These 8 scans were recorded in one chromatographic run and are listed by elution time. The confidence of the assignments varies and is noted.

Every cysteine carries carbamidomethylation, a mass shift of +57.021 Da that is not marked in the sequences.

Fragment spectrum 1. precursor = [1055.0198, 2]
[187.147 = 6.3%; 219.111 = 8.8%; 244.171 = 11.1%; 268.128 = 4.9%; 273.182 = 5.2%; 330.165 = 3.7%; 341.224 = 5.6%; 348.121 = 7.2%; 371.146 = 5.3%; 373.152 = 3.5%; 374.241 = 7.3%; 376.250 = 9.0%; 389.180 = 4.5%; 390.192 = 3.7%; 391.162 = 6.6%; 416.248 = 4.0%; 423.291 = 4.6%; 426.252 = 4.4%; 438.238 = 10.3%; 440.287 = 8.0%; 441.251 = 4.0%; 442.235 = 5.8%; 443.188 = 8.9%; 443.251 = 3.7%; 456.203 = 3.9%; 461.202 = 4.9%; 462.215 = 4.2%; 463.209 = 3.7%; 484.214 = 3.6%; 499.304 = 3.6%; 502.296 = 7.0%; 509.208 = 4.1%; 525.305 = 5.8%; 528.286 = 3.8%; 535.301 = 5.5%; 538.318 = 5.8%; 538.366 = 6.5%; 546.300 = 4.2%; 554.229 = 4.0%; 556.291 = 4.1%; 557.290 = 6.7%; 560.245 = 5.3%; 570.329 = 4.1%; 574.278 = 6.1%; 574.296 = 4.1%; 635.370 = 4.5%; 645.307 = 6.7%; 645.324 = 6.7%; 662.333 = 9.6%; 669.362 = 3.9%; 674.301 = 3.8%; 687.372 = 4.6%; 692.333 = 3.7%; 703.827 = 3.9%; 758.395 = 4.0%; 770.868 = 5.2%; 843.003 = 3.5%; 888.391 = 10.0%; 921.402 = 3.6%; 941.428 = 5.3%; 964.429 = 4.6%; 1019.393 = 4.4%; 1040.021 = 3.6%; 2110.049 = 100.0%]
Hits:
- MDTLLIAGQINNYCQNIK (0.90)
Formula: C90H149N25O29S2
Cleavages seen: 7 of 17
Precursor neutral mass: 2108.025 Da
Matched peaks: 348.121 b3, 374.241 y3, 443.188 b4-H2O, 461.202 b4, 502.296 y4, 556.291 b5-H2O, 574.296 b5, 645.307 y5-NH3, 662.333 y5, 669.362 b6-H2O, 687.372 b6

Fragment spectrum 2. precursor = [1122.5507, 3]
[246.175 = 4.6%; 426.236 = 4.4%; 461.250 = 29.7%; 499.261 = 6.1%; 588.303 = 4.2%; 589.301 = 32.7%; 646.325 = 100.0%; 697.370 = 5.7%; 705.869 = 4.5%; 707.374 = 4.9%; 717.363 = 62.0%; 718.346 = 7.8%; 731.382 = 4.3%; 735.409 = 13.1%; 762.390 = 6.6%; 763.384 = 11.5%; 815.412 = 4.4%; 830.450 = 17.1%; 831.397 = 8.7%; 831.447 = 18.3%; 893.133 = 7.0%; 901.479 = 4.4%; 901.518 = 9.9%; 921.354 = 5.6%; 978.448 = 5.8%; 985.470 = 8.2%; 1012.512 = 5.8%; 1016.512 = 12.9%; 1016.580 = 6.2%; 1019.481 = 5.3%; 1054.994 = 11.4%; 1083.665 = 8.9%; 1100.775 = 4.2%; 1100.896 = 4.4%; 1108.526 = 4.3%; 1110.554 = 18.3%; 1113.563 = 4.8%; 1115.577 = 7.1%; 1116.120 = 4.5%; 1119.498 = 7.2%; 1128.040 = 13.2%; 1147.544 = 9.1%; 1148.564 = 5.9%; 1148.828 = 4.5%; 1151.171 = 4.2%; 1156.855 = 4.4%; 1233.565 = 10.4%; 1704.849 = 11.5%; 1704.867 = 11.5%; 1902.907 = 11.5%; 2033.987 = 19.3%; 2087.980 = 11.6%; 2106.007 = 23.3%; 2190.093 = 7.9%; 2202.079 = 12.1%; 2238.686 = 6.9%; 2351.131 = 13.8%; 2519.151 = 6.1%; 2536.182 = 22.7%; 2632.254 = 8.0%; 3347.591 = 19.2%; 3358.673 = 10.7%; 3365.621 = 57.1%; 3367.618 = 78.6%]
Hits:
- ATIIHAQYNTPISMYSQDAIMDAIAGQSQAR (0.90)
Formula: C144H229N41O48S2
Cleavages seen: 14 of 30
Precursor neutral mass: 3364.630 Da
Matched peaks: 426.236 internal NTPI, 461.250 y4, 589.301 y5, 646.325 y6, 697.370 b13-NH3 2+, 705.869 b13 2+, 717.363 y7, 735.409 b7, 762.390 b14-H2O 2+, 830.450 y8, 831.397 y16 2+, 831.447 y8 M+1, 901.479 y9, 978.448 y18 2+, 1012.512 b9, 1016.512 y10, 1113.563 b10, 1147.544 y11, 1704.849 b15, 1902.907 b17-NH3, 2087.980 b19-H2O, 2106.007 b19, 2202.079 b20-NH3, 2519.151 b23-NH3, 2536.182 b23, 2632.254 b24-NH3, 3365.621 parent

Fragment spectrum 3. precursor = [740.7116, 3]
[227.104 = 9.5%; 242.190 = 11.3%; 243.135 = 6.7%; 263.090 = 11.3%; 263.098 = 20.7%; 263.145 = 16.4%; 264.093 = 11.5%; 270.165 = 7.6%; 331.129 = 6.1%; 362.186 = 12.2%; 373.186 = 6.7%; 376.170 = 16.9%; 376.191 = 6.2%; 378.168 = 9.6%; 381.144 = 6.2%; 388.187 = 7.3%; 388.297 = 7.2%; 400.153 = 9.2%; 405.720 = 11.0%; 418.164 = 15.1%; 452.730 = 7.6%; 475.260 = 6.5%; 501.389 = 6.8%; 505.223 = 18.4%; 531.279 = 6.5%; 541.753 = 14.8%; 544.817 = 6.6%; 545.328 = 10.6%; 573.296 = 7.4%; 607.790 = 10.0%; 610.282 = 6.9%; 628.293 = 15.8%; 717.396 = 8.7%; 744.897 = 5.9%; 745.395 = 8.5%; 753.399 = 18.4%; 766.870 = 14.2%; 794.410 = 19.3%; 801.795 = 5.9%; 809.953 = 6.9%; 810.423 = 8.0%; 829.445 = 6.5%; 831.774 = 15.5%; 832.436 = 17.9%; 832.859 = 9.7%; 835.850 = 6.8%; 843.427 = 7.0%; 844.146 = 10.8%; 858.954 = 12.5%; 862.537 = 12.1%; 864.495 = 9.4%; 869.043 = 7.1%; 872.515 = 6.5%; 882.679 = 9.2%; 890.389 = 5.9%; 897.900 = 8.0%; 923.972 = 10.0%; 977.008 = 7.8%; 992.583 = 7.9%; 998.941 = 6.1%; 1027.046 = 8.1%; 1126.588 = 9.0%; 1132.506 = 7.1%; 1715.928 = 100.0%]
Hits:
- MMLEPLSTNDPEVFDIIKK (0.90)
Formula: C99H162N22O31S2
Cleavages seen: 8 of 18
Precursor neutral mass: 2219.113 Da
Matched peaks: 263.090 b2, 331.129 internal TND, 376.170 b3, 376.191 internal EVF, 388.297 y3, 475.260 internal VFDI, 505.223 b4, 544.817 y9 2+, 628.293 internal PLSTND, 744.897 y13-NH3 2+, 745.395 y13-NH3 2+ M+1, 753.399 y13 2+, 809.953 y14 2+, 862.537 y7, 1132.506 b10, 1715.928 y15

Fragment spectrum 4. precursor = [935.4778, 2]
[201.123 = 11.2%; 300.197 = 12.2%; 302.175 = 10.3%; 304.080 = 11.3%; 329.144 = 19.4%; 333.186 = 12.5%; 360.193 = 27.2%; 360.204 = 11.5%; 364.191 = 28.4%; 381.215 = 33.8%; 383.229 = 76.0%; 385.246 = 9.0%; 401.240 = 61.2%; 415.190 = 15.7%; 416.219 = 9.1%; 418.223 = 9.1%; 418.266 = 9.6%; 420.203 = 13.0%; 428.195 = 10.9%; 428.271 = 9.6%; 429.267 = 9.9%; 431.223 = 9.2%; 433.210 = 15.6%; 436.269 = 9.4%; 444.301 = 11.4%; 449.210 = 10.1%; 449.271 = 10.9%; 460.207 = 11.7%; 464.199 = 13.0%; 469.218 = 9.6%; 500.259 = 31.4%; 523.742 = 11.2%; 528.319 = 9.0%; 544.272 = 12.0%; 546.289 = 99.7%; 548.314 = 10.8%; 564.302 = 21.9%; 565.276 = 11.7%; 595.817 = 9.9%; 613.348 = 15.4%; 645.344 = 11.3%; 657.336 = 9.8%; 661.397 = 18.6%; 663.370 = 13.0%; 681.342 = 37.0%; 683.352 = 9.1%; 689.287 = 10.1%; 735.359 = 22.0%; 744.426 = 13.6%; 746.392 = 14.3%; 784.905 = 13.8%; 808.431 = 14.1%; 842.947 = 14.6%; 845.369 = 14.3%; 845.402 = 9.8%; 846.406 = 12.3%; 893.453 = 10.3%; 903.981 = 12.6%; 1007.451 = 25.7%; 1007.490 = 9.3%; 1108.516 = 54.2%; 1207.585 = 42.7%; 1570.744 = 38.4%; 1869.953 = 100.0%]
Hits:
- SVITYVVTYYHYFSK (0.99)
Formula: C92H128N18O24
Cleavages seen: 9 of 14
Precursor neutral mass: 1868.941 Da
Matched peaks: 201.123 internal VT, 300.197 b3, 364.191 y3-NH3, 381.215 y3, 383.229 b4-H2O, 401.240 b4, 544.272 y4, 546.289 b5-H2O, 564.302 b5, 663.370 b6, 681.342 y5, 735.359 y11 2+, 744.426 b7-H2O, 1007.451 y7, 1108.516 y8, 1207.585 y9, 1570.744 y12, 1869.953 parent

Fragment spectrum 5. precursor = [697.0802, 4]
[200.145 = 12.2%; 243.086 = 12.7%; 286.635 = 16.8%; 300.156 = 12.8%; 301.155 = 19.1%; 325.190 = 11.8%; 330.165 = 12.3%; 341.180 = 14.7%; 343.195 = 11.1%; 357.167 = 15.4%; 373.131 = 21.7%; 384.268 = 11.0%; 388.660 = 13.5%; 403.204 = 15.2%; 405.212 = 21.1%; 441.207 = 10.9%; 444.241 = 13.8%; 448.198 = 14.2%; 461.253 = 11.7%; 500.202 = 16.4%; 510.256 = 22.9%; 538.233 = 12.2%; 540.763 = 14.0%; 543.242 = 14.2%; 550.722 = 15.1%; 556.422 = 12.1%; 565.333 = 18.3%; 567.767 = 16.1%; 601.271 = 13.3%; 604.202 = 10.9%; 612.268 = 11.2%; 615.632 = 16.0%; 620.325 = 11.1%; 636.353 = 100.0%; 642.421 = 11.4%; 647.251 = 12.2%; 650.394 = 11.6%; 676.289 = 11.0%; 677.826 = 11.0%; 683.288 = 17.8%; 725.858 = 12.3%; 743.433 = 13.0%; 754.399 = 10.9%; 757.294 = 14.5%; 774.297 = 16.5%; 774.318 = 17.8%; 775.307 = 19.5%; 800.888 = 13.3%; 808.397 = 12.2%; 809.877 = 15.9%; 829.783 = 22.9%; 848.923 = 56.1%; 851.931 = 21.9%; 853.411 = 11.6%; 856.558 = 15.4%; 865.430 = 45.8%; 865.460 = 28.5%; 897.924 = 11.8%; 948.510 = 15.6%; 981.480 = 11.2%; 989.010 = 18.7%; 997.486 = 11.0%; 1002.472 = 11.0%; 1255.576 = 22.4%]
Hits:
- DEQVACAMLATQLDNFLGGDPVQHR (0.90)
Formula: C117H185N35O40S2
Cleavages seen: 9 of 24
Precursor neutral mass: 2784.292 Da
Matched peaks: 343.195 internal TQL, 373.131 b3, 543.242 b5, 620.325 y11 2+, 636.353 y5, 677.826 y12 2+, 725.858 y13-NH3 2+, 757.294 b7-NH3, 774.318 b7, 808.397 y7, 848.923 y15 2+, 865.430 y8, 997.486 y18-H2O 2+

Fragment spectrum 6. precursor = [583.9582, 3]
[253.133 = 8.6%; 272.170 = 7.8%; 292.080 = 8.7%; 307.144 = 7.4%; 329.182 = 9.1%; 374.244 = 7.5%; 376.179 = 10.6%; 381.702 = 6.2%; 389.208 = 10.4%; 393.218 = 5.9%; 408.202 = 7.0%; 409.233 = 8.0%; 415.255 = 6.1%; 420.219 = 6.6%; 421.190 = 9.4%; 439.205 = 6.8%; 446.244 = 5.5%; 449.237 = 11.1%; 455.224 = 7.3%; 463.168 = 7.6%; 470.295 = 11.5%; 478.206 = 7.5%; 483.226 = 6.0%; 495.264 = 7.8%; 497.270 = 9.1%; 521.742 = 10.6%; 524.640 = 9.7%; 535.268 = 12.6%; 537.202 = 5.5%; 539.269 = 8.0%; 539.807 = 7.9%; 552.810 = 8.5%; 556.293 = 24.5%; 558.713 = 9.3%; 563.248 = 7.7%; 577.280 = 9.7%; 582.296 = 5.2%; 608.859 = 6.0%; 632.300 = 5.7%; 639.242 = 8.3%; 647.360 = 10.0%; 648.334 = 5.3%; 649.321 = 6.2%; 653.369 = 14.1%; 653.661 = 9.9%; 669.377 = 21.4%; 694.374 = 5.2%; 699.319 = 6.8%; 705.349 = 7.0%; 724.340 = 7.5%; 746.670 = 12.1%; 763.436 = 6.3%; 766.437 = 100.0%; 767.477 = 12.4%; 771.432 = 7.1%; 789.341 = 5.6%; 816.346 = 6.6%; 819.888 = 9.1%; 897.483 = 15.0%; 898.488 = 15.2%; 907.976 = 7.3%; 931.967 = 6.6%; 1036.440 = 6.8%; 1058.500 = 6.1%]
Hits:
- LGFDFLCMPLFHPR (0.90)
Formula: C83H120N20O18S2
Cleavages seen: 6 of 13
Precursor neutral mass: 1748.853 Da
Matched peaks: 272.170 y2, 409.233 y3, 421.190 internal FLC, 449.237 y7 2+, 539.269 y4-NH3, 556.293 y4, 577.280 y9-NH3 2+, 669.377 y5, 766.437 y6, 897.483 y7, 898.488 y7 M+1

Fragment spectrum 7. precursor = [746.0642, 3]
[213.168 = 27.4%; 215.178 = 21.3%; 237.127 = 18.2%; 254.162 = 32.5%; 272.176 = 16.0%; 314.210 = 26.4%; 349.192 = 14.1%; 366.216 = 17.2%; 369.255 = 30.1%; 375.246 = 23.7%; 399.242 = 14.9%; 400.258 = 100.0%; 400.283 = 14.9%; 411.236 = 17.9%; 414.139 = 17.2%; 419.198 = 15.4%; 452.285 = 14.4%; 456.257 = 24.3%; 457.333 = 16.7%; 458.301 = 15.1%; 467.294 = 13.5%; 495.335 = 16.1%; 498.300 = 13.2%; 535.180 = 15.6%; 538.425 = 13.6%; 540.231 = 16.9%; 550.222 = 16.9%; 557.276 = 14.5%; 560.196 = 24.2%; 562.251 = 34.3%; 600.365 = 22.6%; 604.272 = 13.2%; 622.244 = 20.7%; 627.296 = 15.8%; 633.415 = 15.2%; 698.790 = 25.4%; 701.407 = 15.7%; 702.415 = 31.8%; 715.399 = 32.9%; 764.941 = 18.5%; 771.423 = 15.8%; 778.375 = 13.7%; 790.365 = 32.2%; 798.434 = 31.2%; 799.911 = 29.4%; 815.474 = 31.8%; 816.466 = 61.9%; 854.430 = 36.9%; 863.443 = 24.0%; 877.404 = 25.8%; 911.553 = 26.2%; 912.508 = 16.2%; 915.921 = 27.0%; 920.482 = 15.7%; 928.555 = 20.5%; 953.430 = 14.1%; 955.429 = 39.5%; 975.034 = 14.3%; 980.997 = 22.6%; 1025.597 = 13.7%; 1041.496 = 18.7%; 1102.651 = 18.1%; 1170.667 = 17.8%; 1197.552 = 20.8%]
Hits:
- VLTSMEEYLELLNTSLPGVK (0.90)
Formula: C100H166N22O33S
Cleavages seen: 9 of 19
Precursor neutral mass: 2235.171 Da
Matched peaks: 314.210 b3, 400.258 y4, 456.257 y9-NH3 2+, 600.365 y6, 701.407 y7, 715.399 y13-NH3 2+, 790.365 b7, 798.434 y8-NH3, 815.474 y8, 928.555 y9, 953.430 b8, 1170.667 y11

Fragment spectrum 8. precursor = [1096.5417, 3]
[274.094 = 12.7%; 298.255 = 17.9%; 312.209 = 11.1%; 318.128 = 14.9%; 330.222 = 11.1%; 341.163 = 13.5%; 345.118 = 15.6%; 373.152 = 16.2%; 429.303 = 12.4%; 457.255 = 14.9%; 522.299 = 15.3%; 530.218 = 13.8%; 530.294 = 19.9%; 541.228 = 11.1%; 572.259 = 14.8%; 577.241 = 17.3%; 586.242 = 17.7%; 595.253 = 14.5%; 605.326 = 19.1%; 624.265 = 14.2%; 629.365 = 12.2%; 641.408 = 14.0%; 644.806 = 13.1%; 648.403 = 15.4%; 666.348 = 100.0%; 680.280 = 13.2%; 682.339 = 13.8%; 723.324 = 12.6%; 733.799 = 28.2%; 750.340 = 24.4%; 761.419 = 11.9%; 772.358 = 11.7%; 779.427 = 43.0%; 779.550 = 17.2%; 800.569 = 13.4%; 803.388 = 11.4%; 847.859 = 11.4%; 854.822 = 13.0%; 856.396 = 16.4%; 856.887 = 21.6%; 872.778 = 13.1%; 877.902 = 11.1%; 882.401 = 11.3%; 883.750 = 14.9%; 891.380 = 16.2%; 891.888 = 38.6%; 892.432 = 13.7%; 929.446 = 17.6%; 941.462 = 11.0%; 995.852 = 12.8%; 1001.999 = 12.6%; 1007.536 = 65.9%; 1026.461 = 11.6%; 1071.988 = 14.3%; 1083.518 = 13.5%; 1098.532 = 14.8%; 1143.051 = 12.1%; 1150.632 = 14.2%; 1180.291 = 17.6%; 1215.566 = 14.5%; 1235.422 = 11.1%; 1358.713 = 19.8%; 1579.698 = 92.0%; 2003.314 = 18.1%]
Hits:
- MFQSTAGSGGVQEDALMAVSTLVEVLGSDFLK (0.60)
Precursor neutral mass: 3286.603 Da
Matched peaks: 522.299 y4, 577.241 b5-H2O, 595.253 b5, 666.348 y6, 761.419 y7-H2O, 779.427 y7, 1007.536 y9, 1579.698 b16

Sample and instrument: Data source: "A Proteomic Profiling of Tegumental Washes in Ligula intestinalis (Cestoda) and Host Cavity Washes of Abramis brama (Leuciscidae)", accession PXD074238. Sample details: extract: PBS wash with protease inhibitors. The digestion used trypsin. Spectra were acquired on timsTOF Pro.